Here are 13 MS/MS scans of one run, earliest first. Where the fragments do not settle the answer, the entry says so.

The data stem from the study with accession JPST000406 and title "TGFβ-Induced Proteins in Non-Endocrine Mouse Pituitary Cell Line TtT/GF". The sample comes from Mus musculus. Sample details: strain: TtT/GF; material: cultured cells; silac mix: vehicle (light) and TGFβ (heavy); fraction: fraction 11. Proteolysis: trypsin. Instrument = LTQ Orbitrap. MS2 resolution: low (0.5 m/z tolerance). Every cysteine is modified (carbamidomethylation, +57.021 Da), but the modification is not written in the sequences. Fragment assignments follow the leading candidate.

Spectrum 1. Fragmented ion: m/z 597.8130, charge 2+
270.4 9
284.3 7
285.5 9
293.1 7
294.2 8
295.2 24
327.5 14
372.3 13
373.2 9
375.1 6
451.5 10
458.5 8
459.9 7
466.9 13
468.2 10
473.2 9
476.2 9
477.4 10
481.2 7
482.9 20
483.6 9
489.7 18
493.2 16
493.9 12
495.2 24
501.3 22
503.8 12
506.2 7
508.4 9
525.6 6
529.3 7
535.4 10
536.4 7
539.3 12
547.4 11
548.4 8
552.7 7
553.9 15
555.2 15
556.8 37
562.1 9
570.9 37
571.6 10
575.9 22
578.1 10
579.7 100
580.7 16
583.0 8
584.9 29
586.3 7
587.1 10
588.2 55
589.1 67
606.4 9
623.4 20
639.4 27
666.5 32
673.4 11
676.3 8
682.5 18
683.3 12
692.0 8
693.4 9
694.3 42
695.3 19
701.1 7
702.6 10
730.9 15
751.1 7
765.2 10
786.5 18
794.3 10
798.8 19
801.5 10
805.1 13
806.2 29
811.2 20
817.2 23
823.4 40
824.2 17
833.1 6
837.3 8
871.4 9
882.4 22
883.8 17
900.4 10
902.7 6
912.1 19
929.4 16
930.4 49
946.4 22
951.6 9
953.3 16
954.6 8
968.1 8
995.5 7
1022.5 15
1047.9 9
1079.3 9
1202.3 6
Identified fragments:
295.2: y3
372.3: b4
473.2: a5
495.2: y5
501.3: b5
555.2: b6-NH3
589.1: precursor-H2O++
606.4: y6-NH3
623.4: y6
694.3: y7
695.3: y7 iso1
823.4: y8
900.4: b9
951.6: y9
1022.5: y10
Suggested sequence: ATAQEAQSLGGR(+6) (prob. 99%)
Mods: a heavy SILAC label on R12 | Calculated mass: 1193.6096 Da | Protein: Dehydrogenase/reductase SDR family member 1 (Dhrs1, Q99L04) | Residues the ladder does not order: A1-T2, S8-L9, G10-R12

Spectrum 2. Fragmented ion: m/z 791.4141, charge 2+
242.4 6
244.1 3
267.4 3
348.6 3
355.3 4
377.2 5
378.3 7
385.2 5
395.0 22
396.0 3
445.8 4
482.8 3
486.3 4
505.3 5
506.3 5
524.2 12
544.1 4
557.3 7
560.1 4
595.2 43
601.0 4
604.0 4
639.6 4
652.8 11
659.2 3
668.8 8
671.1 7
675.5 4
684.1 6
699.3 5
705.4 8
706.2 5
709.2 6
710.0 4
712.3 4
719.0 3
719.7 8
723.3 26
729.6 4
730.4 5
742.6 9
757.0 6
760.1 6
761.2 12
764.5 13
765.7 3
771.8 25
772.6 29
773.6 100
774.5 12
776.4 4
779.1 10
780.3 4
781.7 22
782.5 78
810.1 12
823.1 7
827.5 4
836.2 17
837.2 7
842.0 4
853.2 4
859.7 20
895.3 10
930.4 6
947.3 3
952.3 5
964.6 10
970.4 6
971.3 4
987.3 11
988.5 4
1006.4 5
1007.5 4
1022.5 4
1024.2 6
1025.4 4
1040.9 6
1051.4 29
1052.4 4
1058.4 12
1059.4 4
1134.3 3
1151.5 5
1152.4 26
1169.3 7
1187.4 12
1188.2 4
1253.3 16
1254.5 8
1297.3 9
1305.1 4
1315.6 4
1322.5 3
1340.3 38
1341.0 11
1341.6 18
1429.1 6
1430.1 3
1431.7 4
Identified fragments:
395.0: y3
396.0: y3 iso1
524.2: y4
595.2: y5
601.0: b6-NH3
723.3: y6
782.5: precursor-H2O++
836.2: y7
837.2: y7 iso1
947.3: y8-NH3
964.6: y8
970.4: b9-NH3
971.3: b9-NH3 iso1
987.3: b9
1051.4: y9
1052.4: y9 iso1
1058.4: b10
1059.4: b10 iso1
1152.4: y10
1187.4: b11
1253.3: y11
1297.3: b12-H2O
1315.6: b12
1322.5: y12-H2O
1340.3: y12
Suggested sequence: LQSTTSQLQAEQNK(+6) (prob. 99%)
Mods: a heavy SILAC label on K14 | Calculated mass: 1580.8101 Da | Protein: Filamin A-interacting protein 1-like (Filip1l, Q6P6L0) | Residues the ladder does not order: L1-Q2, N13-K14

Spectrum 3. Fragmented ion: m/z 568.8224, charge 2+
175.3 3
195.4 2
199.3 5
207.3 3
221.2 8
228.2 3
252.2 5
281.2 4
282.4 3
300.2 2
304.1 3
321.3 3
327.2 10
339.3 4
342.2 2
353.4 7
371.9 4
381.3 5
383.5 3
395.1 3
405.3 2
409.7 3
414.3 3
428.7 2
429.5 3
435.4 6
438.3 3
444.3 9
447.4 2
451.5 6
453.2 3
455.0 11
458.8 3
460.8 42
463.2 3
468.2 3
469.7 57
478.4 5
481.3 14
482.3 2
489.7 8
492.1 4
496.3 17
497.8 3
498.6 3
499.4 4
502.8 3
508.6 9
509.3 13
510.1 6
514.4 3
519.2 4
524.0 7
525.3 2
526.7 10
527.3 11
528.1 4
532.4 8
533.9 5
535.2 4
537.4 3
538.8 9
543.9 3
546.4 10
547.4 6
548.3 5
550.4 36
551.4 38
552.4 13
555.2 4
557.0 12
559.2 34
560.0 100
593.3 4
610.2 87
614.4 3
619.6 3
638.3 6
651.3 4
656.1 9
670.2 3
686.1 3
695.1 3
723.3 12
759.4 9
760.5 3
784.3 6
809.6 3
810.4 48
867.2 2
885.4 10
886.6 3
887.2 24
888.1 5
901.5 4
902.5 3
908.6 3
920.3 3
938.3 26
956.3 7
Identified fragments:
252.2: y2
327.2: b3
414.3: b4
463.2: y4-H2O
469.7: y8++
481.3: y4
482.3: y4 iso1
509.3: b5-H2O
527.3: b5
560.0: precursor-H2O++
610.2: y5
638.3: b6-H2O
656.1: b6
723.3: y6
784.3: b7
810.4: y7
885.4: b8
938.3: y8 or b9-H2O
Suggested sequence: VVQSLEQTAR(+6) (prob. 99%)
Mods: a heavy SILAC label on R10 | Calculated mass: 1135.6293 Da | Protein: Translin (Tsn, Q62348) | Residues the ladder does not order: A9-R10

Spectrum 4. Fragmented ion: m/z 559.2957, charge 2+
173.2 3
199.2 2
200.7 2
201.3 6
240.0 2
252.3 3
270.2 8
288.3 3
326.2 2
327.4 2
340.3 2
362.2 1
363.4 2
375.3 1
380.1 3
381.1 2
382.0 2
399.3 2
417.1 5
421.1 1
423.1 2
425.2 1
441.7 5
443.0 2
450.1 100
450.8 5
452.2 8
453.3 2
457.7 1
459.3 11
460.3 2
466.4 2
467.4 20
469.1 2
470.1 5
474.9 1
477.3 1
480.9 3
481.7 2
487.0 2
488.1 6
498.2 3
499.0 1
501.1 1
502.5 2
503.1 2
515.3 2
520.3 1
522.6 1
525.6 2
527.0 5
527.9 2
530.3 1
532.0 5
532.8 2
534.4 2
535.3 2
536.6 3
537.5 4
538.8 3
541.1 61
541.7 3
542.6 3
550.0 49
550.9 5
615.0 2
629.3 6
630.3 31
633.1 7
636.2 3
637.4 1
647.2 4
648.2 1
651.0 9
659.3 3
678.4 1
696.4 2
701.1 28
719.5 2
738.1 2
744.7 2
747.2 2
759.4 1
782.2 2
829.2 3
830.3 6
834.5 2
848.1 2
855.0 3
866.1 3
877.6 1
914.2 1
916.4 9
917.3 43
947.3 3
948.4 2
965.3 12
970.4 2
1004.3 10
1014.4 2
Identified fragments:
380.1: y3
417.1: b4
450.1: y4-NH3 or y8-H2O++
459.3: y8++
467.4: y4
470.1: b5-H2O
488.1: b5
550.0: precursor-H2O++
630.3: y5
633.1: b6-H2O
651.0: b6
701.1: y6
830.3: y7
917.3: y8
947.3: b9-H2O
965.3: b9
1004.3: y9
Suggested sequence: LSSEAYSQVK(+6) (prob. 99%)
Mods: a heavy SILAC label on K10 | Calculated mass: 1116.5758 Da | Protein: RNA cytosine C(5)-methyltransferase NSUN2 (Nsun2, Q1HFZ0) | Residues the ladder does not order: Q8-V9

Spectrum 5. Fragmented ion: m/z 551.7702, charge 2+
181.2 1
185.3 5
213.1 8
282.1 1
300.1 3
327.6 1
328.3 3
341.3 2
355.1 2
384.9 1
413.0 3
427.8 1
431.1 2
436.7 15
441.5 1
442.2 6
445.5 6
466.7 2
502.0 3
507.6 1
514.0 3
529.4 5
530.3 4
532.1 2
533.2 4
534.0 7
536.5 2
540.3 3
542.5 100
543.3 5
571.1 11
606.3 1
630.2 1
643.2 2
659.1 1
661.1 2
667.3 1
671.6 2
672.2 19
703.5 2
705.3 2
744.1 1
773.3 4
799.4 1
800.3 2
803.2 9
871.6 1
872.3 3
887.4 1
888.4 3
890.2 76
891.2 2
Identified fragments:
213.1: b2
300.1: b3
436.7: y7-H2O++
442.2: y3
445.5: y7++
532.1: b5
542.5: precursor-H2O++
571.1: y4
643.2: b6-H2O
672.2: y5
803.2: y6
872.3: y7-H2O
890.2: y7
891.2: y7 iso1
Suggested sequence: VLSMTETCR(+6) (prob. 99%)
Mods: a heavy SILAC label on R9 | Calculated mass: 1101.5254 Da | Residues the ladder does not order: V1-L2, T7-R9

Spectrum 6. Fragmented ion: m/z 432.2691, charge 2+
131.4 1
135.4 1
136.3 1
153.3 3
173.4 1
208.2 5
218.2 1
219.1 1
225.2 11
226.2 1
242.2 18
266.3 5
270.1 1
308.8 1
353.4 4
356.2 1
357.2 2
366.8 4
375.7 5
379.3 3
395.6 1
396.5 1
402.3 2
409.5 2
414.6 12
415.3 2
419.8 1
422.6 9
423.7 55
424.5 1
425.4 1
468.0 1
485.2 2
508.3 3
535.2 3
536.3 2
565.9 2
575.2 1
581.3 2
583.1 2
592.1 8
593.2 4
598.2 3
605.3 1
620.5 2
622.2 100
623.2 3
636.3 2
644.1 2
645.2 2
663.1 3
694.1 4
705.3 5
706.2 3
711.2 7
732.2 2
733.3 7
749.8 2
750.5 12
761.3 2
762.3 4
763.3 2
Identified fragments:
153.3: y1
225.2: b2-NH3
242.2: b2
266.3: y2
375.7: y6++
379.3: y3
423.7: precursor-H2O++
485.2: b4
508.3: y4
598.2: b5
622.2: y5
623.2: y5 iso1
711.2: b6
750.5: y6
Suggested sequence: LQNEILK(+6) (prob. 99%)
Mods: a heavy SILAC label on K7 | Calculated mass: 862.5219 Da | Protein: Cytoskeleton-associated protein 4 (Ckap4, Q8BMK4) | Residues the ladder does not order: none

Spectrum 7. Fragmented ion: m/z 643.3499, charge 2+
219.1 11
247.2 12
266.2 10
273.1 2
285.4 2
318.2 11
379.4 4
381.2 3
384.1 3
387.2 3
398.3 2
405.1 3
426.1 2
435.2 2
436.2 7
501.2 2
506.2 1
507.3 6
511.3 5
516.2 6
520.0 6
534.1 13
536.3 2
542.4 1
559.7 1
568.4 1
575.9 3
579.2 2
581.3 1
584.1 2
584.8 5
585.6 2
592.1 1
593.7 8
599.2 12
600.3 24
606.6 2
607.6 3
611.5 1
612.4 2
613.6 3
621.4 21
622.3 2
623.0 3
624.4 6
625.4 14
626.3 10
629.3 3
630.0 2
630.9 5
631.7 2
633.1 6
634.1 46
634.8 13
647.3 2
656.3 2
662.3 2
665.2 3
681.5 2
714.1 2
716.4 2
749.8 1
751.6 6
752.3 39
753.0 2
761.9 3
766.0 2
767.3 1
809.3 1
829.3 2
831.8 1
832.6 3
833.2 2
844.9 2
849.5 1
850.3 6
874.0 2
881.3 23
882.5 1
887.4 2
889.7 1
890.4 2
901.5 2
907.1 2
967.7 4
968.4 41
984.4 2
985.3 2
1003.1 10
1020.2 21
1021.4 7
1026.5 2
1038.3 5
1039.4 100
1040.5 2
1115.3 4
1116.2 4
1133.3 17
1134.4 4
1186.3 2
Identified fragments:
219.1: a2
247.2: b2
266.2: y2
318.2: b3
379.4: y3
387.2: b4-H2O
405.1: b4
436.2: y4
507.3: y5
516.2: b5-H2O
534.1: b5
593.7: y11++
621.4: y6
622.3: y6 iso1
634.1: precursor-H2O++
647.3: b6-H2O
665.2: b6
752.3: y7
833.2: b8-NH3
850.3: b8
881.3: y8
882.5: y8 iso1
890.4: b9-NH3
907.1: b9
968.4: y9
1020.2: b10
1039.4: y10
1040.5: y10 iso1
1115.3: b11-H2O
1133.3: b11
1134.4: b11 iso1
Suggested sequence: VFASEMNAGIIK(+6) (prob. 99%)
Mods: a heavy SILAC label on K12 | Calculated mass: 1284.6843 Da | Protein: Leucine--tRNA ligase, cytoplasmic (Lars1, Q8BMJ2) | Residues the ladder does not order: none

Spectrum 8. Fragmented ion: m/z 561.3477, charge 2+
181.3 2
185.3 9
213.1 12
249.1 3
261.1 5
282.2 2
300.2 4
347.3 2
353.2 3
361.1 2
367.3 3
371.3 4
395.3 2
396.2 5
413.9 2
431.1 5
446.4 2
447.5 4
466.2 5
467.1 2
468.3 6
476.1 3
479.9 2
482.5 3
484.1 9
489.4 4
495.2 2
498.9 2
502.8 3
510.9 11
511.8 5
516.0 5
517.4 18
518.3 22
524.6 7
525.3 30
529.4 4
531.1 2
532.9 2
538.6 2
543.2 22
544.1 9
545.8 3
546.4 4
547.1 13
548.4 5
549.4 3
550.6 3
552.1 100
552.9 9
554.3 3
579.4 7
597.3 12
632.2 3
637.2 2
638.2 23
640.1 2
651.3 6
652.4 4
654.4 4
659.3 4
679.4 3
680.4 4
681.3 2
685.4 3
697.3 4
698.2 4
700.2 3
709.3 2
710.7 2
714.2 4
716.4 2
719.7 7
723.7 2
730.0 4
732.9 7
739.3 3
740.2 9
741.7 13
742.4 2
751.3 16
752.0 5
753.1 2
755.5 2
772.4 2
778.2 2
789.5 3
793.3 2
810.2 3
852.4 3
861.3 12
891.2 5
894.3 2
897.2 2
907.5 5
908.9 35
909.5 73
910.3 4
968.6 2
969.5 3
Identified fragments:
185.3: a2
213.1: b2
353.2: b4-H2O
371.3: b4
466.2: b5-H2O
467.1: b5-H2O iso1
468.3: y4
484.1: b5
525.3: y5
552.1: precursor-H2O++
579.4: b6-H2O
597.3: b6
638.2: y6
654.4: b7
751.3: y7
852.4: y8
909.5: y9
910.3: y9 iso1
969.5: b10
Suggested sequence: VIGTLLGTVDK(+6) (prob. 99%)
Mods: a heavy SILAC label on K11 | Calculated mass: 1120.6799 Da | Protein: Eukaryotic translation initiation factor 3 subunit F (Eif3f, Q9DCH4) | Residues the ladder does not order: V1-I2, T8-D10

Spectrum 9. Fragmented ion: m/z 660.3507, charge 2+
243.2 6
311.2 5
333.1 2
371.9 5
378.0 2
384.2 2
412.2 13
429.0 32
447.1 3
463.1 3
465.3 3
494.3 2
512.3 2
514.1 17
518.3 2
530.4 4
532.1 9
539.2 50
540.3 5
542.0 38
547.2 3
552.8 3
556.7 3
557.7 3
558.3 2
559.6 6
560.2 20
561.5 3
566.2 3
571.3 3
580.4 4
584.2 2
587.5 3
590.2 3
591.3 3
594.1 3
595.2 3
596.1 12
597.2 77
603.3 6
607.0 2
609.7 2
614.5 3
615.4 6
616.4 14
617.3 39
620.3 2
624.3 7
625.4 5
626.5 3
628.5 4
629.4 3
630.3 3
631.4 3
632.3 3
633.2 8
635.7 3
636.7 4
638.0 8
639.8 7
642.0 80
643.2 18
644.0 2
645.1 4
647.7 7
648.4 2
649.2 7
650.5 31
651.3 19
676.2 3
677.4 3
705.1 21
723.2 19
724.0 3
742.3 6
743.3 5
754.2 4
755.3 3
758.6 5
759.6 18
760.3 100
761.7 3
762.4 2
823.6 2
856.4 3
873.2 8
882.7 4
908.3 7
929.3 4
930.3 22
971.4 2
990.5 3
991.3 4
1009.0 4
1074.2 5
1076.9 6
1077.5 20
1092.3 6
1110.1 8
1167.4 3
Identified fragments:
311.2: y3
412.2: y4
429.0: b4-H2O
447.1: b4
532.1: a5
539.2: y10++
560.2: b5
596.1: y11++
597.2: y6
705.1: b6-H2O
723.2: b6
724.0: b6 iso1
742.3: y7-H2O
760.3: y7
908.3: b8
930.3: y9
991.3: b9-H2O
1077.5: y10
1167.4: b11
Suggested sequence: EIFGLYGQTTGK(+6) (prob. 99%)
Mods: a heavy SILAC label on K12 | Calculated mass: 1318.6864 Da | Protein: small monomeric GTPase (Sar1a, Q99JZ4) | Residues the ladder does not order: G7-Q8, T10-G11

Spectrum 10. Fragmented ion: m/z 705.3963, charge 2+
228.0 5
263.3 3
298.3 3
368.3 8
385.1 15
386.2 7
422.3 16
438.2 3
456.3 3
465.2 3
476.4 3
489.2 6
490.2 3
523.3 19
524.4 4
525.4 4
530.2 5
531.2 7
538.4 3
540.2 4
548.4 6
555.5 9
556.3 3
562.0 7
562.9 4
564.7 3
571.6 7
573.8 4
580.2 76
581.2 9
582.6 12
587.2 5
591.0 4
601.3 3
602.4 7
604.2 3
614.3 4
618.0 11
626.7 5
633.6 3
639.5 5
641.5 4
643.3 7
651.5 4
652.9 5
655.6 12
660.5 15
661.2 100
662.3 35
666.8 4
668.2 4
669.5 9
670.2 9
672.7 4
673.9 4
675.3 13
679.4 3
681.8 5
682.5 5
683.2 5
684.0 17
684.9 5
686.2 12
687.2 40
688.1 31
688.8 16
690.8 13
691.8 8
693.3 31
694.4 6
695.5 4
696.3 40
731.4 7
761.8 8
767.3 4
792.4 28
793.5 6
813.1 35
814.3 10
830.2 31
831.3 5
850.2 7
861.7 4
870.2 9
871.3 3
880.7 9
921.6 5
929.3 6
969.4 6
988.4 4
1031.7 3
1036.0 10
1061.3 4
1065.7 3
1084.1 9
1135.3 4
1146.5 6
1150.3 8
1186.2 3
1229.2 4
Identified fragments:
422.3: y3
489.2: b4
523.3: y4
524.4: y4 iso1
580.2: y5
581.2: y5 iso1
582.6: y10++
601.3: b5-NH3
618.0: b5
675.3: y6-H2O
693.3: y6
694.4: y6 iso1
696.3: precursor-H2O++
792.4: y7
793.5: y7 iso1
830.2: b7
831.3: b7 iso1
870.2: b8-NH3
871.3: b8-NH3 iso1
921.6: y8
988.4: b9
1146.5: y10-NH3
Suggested sequence: VFQNEVLGTLQR(+6) (prob. 99%)
Mods: a heavy SILAC label on R12 | Calculated mass: 1408.7770 Da | Protein: Translation initiation factor eIF2B subunit epsilon (Eif2b5, Q8CHW4) | Residues the ladder does not order: V1-F2, Q3-N4, L10-R12

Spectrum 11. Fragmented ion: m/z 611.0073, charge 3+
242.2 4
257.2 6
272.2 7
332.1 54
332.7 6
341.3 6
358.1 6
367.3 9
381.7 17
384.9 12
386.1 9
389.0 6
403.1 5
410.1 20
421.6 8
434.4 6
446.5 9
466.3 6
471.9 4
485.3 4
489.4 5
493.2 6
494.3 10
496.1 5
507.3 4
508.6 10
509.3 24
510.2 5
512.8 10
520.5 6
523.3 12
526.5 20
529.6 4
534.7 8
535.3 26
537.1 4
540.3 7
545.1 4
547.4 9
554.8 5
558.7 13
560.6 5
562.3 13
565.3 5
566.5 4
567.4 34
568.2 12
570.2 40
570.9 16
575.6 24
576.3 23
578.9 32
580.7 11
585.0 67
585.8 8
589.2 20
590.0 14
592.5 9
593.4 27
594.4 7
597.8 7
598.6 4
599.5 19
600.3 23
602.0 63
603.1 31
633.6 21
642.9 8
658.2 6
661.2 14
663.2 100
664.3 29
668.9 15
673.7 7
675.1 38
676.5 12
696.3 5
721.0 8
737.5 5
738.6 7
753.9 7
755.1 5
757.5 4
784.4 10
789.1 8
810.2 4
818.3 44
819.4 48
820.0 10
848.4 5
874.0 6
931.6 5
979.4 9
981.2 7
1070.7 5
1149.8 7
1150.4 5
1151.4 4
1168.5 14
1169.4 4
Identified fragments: none
Suggested sequence: unknown

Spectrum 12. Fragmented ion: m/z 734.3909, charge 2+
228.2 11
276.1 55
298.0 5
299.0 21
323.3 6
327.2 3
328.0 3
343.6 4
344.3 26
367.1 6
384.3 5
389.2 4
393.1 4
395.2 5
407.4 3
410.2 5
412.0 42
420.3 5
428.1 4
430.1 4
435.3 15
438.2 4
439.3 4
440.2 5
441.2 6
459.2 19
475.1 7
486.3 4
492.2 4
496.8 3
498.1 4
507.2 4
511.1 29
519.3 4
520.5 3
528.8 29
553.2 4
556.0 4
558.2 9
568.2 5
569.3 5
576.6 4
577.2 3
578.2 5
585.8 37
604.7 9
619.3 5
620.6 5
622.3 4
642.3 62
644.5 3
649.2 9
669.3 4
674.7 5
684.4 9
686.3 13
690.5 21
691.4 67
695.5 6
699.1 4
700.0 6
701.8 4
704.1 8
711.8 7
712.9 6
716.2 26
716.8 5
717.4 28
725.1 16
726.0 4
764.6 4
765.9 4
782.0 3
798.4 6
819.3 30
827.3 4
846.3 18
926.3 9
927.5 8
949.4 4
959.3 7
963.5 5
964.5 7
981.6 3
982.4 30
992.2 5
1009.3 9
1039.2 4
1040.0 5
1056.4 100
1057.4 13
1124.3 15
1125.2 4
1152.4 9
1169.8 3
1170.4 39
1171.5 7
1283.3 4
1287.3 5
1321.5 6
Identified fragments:
298.0: b3
344.3: y2
384.3: a4
395.2: b4-NH3
412.0: b4
441.2: y3-H2O
459.2: y3
492.2: b5-NH3
528.8: y8++
558.2: y4
585.8: y9++
622.3: b6
642.3: y10++
669.3: y5-NH3
686.3: y5
725.1: precursor-H2O++
846.3: y6
959.3: y7
1009.3: b9
1056.4: y8
1057.4: y8 iso1
1124.3: b10
1125.2: b10 iso1
1152.4: y9-H2O
1170.4: y9
1171.5: y9 iso1
Suggested sequence: AILNPLCQVDYR(+6) (prob. 99%)
Mods: a heavy SILAC label on R12 | Calculated mass: 1466.7647 Da | Protein: Protein transport protein Sec23B (Sec23b, Q9D662) | Residues the ladder does not order: A1-I2, Y11-R12

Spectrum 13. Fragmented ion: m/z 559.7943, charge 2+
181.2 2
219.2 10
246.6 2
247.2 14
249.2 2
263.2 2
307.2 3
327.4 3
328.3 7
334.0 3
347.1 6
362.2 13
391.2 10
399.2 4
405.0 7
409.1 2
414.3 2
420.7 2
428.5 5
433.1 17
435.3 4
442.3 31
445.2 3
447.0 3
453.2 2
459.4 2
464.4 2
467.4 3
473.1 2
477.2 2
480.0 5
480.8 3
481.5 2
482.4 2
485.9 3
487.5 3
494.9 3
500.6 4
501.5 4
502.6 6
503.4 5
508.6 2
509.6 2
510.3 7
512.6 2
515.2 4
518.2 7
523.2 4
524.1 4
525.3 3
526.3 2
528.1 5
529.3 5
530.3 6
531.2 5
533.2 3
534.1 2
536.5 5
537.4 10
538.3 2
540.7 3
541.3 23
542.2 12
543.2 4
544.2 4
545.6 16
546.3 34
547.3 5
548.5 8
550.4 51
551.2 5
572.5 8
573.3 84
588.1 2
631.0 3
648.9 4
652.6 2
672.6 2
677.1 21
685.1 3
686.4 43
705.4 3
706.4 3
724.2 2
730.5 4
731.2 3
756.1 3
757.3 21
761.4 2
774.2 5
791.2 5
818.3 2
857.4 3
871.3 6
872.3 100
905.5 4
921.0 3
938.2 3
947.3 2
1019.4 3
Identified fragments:
181.2: y1
219.2: a2
247.2: b2
328.3: y2
362.2: b3
433.1: b4
442.3: y3
546.3: b5
547.3: b5 iso1
550.4: precursor-H2O++
573.3: y4
677.1: b6
686.4: y5
757.3: y6
791.2: b7
872.3: y7
1019.4: y8
Suggested sequence: VFDAIMNFR(+6) (prob. 99%)
Mods: a heavy SILAC label on R9 | Calculated mass: 1117.5686 Da | Protein: Elongation factor 2 (Eef2, P58252) | Residues the ladder does not order: none